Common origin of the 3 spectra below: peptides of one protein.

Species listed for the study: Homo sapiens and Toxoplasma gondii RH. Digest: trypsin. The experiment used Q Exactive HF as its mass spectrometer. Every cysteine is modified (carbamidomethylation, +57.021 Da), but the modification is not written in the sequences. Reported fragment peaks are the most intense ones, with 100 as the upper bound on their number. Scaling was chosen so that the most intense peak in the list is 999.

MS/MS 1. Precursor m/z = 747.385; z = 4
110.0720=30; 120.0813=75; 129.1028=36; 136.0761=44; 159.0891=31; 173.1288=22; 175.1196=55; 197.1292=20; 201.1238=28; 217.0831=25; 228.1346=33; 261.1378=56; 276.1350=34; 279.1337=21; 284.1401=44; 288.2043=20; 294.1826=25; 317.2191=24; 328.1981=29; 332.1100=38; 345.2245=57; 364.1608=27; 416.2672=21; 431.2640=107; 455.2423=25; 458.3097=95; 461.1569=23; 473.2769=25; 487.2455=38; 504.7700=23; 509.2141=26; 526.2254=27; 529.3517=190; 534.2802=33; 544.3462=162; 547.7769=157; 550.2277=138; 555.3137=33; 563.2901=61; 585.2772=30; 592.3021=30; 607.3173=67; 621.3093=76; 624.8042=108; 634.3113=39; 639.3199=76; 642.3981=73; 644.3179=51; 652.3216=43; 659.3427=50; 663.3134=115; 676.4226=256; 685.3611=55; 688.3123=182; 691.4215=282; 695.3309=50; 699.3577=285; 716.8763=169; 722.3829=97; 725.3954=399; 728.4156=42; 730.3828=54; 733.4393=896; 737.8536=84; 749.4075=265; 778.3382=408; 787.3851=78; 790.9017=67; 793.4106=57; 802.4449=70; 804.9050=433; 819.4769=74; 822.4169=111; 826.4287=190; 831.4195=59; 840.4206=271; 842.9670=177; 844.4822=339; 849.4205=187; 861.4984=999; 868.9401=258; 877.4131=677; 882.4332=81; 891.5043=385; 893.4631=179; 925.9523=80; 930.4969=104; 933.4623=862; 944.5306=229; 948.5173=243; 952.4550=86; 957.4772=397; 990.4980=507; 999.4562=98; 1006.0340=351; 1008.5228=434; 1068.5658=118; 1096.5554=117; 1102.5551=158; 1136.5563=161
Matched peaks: 110.0720 (Imm-H), 120.0813 (Imm-F), 175.1196 (y(1)), 217.0831 (b(2)), 276.1350 (int GFA), 328.1981 (y(3)-NH3), 332.1100 (b(3)), 345.2245 (y(3)), 455.2423 (int GIHF), 458.3097 (y(4)), 461.1569 (b(4)), 504.7700 (y(9)^2), 529.3517 (y(5)), 547.7769 (b(10)^2), 621.3093 (b(11)^2), 676.4226 (y(6)), 688.3123 (b(6)), 699.3577 (b(13)^2), 733.4393 (y(7)), 787.3851 (b(7)), 804.9050 (b(15)^2), 831.4195 (b(16)-H2O^2), 840.4206 (b(16)^2), 844.4822 (y(8)-NH3), 861.4984 (y(8)), 868.9401 (b(17)^2), 933.4623 (b(18)^2), 944.5306 (y(9)-CH4SO), 957.4772 (b(9)), 1008.5228 (y(9))
Best hit: SEDEKVVGIHFVGPNAGELM[+15.9949]QGFALAVR, very strong

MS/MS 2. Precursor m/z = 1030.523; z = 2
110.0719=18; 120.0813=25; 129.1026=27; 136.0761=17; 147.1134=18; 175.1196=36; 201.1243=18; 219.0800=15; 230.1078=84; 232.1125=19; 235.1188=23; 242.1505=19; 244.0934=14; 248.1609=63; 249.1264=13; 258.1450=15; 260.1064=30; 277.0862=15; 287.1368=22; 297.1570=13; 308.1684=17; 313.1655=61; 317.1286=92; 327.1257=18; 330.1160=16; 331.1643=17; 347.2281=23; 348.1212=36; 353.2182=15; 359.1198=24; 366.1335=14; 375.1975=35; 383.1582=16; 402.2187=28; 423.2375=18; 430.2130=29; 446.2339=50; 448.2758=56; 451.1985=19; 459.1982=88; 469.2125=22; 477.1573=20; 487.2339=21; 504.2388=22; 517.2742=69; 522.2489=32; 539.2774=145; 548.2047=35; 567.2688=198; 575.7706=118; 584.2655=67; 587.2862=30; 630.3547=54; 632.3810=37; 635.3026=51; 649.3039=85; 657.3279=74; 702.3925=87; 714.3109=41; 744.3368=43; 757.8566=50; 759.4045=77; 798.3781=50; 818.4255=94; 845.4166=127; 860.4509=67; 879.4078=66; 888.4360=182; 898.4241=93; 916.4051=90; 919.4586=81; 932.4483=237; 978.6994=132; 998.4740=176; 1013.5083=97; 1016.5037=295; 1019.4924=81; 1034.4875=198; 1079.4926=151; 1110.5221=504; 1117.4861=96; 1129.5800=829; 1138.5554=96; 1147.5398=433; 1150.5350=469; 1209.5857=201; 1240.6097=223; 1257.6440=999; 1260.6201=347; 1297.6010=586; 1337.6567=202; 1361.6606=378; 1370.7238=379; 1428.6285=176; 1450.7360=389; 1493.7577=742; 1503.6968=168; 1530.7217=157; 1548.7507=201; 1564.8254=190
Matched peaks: 110.0719 (Imm-H), 120.0813 (Imm-F), 129.1026 (y(1)-H2O), 147.1134 (y(1)), 232.1125 (a(2)), 248.1609 (y(2)), 260.1064 (b(2)), 287.1368 (int TNA), 317.1286 (b(3)), 347.2281 (y(3)), 402.2187 (a(4)), 430.2130 (b(4)), 448.2758 (y(4)), 539.2774 (a(5)), 567.2688 (b(5)), 575.7706 (b(11)^2), 584.2655 (int PTNAEA), 649.3039 (b(12)^2), 798.3781 (b(15)-NH3^2), 879.4078 (b(8)), 898.4241 (b(17)-NH3^2), 932.4483 (b(9)-H2O), 1079.4926 (b(10)), 1150.5350 (b(11)), 1297.6010 (b(12)), 1428.6285 (b(13)), 1493.7577 (y(14))
Best hit: CVGIHPTNAEAFMALTVTK, very strong

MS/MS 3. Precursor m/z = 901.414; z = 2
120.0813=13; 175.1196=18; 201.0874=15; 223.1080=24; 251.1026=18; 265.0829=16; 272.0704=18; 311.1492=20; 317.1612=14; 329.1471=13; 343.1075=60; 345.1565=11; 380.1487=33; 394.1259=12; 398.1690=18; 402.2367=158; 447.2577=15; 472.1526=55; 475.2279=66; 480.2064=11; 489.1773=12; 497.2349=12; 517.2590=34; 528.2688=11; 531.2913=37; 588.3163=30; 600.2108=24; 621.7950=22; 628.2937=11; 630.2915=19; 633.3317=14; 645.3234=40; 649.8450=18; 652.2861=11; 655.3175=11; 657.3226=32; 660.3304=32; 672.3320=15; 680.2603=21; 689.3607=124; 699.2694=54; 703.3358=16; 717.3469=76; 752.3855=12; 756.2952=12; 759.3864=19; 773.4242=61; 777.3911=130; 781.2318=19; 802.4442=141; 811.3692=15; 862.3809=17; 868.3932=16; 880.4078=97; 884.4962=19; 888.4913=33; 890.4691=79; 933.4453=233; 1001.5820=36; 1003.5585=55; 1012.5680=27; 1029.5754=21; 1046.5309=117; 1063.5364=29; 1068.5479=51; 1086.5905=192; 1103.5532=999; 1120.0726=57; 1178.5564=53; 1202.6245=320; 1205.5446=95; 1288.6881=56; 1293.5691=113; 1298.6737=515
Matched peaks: 175.1196 (y(1)), 201.0874 (int AE), 272.0704 (b(2)), 329.1471 (int AEQ), 343.1075 (b(3)), 472.1526 (b(4)), 489.1773 (int CAEQ), 531.2913 (y(5)), 600.2108 (b(5)), 657.3226 (y(12)-NH3^2), 660.3304 (y(6)), 699.2694 (b(6)), 756.2952 (b(7)), 773.4242 (y(7)), 933.4453 (y(8)), 1046.5309 (y(9)), 1103.5532 (y(10)), 1202.6245 (y(11))
Best hit: [-17.0265]-QCAEQVGLCLEEAGVR, very strong
Likely interfering peptide: GGTFFSYYYAEDPASK (2+, m/z 901.90): 402.2367 (y(4)), 517.2590 (y(5)), 717.3469 (y(7)), 880.4078 (y(8)), 1293.5691 (y(11))

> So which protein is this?
Thioredoxin reductase (BN1205_093780, B6KA42, Toxoplasma gondii).

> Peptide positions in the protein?
QCAEQVGLCLEEAGVR (379-394), SEDEKVVGIHFVGPNAGELMQGFALAVR (588-615), CVGIHPTNAEAFMALTVTK (626-644).

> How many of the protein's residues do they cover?
Residue count: 63 covered of 662 total (10%).